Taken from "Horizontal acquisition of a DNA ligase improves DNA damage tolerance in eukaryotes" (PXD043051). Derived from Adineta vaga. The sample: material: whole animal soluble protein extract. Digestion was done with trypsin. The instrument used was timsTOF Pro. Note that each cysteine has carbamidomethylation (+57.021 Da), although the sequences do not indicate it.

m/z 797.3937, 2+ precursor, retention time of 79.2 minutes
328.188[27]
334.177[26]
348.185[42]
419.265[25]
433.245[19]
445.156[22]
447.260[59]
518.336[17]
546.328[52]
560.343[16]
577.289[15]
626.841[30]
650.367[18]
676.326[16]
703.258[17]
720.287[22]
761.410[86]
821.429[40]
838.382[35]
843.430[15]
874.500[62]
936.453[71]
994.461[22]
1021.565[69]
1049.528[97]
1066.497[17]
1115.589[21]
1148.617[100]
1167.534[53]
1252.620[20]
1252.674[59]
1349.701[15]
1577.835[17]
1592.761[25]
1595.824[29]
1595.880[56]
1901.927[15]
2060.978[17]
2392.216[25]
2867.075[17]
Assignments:
348.185 → y3 +SNK
447.260 → y4 +V
560.343 → y5 +L
761.410 → y7 +SN
874.500 → y8 +L
1021.565 → y9 +F
1349.701 → y12 +AEQ
445.156 → b4
720.287 → b6 +QF
703.258 → b6-NH3
Shortlist:
1. DEAEQFLSNLVSNK: 99%
Mods: none
Error: +2.9 ppm
Intensity explained: 29%
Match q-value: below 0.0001
Likely also present: YGIIVIDGNGSLFAR (2+, m/z 797.93): b3 334.177, b5 546.328, y8 821.429, y9 936.453, y10 1049.528